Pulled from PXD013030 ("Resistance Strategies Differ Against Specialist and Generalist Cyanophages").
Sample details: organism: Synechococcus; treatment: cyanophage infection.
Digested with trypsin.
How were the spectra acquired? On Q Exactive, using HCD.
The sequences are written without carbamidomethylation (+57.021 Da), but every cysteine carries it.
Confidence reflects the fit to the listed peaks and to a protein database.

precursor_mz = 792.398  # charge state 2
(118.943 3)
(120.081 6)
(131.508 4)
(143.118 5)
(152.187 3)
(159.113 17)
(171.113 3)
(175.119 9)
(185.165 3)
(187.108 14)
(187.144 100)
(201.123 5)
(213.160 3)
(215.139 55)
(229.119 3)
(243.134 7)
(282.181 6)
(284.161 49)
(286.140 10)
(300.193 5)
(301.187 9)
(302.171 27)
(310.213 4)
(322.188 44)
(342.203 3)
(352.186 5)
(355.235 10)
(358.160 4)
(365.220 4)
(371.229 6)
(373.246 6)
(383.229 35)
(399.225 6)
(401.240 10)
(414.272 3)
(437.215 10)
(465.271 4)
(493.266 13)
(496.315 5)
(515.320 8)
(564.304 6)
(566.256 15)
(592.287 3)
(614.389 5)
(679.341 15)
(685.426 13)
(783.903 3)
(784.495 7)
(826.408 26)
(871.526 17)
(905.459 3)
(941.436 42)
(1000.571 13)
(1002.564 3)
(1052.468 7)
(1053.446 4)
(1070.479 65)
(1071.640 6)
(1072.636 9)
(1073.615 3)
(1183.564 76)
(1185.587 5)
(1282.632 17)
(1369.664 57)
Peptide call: TLSVLEDFLEDFR - strong, 90%
Elemental formula: C72H110N16O24 | Matched intensity: 79% | Backbone bonds with an ion: 11 of 12 | Order not fixed by the main ion series: T1-L2
Matched peaks: {"187.144": "a2", "1183.564": "y9", "1070.479": "y8", "1369.664": "y11", "215.139": "b2", "284.161": "b3-H2O", "322.188": "y2", "941.436": "y7", "383.229": "b4-H2O", "302.171": "b3", "826.408": "y6", "1282.632": "y10", "159.113": "int(SV-CO)", "566.256": "y4", "679.341": "y5", "187.108": "int(SV)", "437.215": "y3", "401.240": "b4", "175.119": "y1", "243.134": "int(LE)", "1052.468": "y8-H2O", "282.181": "int(LSV-H2O)", "120.081": "immonium F", "373.246": "a4", "300.193": "int(LSV)", "201.123": "int(LS)", "496.315": "b5-H2O", "358.160": "int(LED)", "1053.446": "y8-NH3", "185.165": "int(VL-CO)", "905.459": "b8", "213.160": "int(VL)", "592.287": "y9++", "342.203": "int(VLE)"}